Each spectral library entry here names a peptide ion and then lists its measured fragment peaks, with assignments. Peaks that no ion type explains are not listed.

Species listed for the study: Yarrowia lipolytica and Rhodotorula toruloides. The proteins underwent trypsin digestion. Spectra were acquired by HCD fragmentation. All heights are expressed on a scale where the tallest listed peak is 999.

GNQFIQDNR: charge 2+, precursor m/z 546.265
120.08,38 <imm F>
154.06,15 <b2-H2O>
155.04,70 <b2-NH3>
172.07,181 <b2>
175.12,52 <y1>
233.16,14 <int(FI-CO)>
243.11,28 <int(NQ)>
248.14,42 <int(QF-CO)>
261.16,11 <int(FI)>
266.63,16 <y4^2>
272.13,55 <a3>
276.13,33 <int(QF)>
282.12,36 <b3-H2O>
283.10,204 <b3-NH3>
289.16,386 <y2>
300.13,288 <b3>
314.66,15 <y5-NH3^2>
323.17,33 <y5^2>
387.16,18 <y3-NH3>
389.22,18 <int(QFI)>
390.18,11 <int(NQF)>
396.70,13 <y6^2>
404.19,257 <y3>
419.20,58 <a4>
429.19,11 <b4-H2O>
430.17,137 <b4-NH3>
447.20,172 <b4>
451.73,306 <y7-H2O^2>
452.22,28 <y7-NH3^2>
460.73,55 <y7^2>
514.24,58 <y4-H2O>
515.22,108 <y4-NH3>
517.75,11 <y8^2>
532.25,860 <y4>
537.26,27 <prec-H2O^2>
537.75,51 <prec-NH3^2>
543.25,31 <b5-NH3>
560.28,58 <b5>
627.32,17 <y5-H2O>
628.31,39 <y5-NH3>
645.33,976 <y5>
775.37,37 <y6-NH3>
792.40,999 <y6>
902.45,15 <y7-H2O>
903.43,103 <y7-NH3>
920.46,179 <y7>
Conf.: very high